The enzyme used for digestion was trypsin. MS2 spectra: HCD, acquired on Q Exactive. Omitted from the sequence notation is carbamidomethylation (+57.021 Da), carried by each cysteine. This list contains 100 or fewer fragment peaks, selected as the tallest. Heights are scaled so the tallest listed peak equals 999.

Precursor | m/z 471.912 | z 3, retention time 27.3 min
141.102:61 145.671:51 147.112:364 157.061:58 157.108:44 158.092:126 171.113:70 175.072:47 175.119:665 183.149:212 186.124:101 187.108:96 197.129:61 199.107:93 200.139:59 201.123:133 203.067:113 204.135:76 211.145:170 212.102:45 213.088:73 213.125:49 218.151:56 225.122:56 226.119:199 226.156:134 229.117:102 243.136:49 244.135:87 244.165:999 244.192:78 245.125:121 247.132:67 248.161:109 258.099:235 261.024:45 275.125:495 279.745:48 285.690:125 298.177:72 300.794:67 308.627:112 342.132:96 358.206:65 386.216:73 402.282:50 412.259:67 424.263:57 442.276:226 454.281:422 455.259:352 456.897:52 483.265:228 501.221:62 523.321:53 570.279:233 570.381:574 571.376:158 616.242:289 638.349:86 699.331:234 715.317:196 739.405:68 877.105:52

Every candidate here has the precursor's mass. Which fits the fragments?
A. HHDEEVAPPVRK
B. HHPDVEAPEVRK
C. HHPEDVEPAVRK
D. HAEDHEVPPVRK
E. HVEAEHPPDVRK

Chosen: C (HHPEDVEPAVRK).

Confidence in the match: 99%
Ions assigned: b2 at 275.13; y1 at 147.11; b5 at 616.24; b6 at 715.32; y5++ at 285.69; b5++ at 308.63; PED internal at 342.13; a2 at 247.13; b4 at 501.22; PAVR internal at 424.26; y3 at 402.28